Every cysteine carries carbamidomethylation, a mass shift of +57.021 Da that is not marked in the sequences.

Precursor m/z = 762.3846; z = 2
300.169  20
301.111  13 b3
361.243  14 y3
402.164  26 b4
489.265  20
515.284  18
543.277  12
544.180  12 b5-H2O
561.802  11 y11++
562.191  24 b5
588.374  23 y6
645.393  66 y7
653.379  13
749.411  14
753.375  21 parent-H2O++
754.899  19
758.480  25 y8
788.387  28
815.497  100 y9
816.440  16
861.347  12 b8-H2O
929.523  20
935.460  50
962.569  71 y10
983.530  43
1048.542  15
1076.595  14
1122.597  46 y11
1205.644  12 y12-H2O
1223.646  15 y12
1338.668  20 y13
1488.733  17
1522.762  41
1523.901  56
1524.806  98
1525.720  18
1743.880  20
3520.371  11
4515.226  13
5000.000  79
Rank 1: ANDTCFGLGAGVITK
Certainty: 0.99
Theoretical neutral mass: 1522.7450 Da; Precursor mass error: +6.3 ppm; Backbone bonds with an ion: 9 of 14; Observed mass: 1522.755 Da; Order not fixed by the main ion series: A1-N2, A10-V12, I13-K15

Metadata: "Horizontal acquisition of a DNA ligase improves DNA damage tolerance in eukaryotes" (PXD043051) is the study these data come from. Biological source: Adineta vaga. Conditions of this sample: material: whole animal soluble protein extract. The digestion used trypsin. These spectra were measured on timsTOF Pro.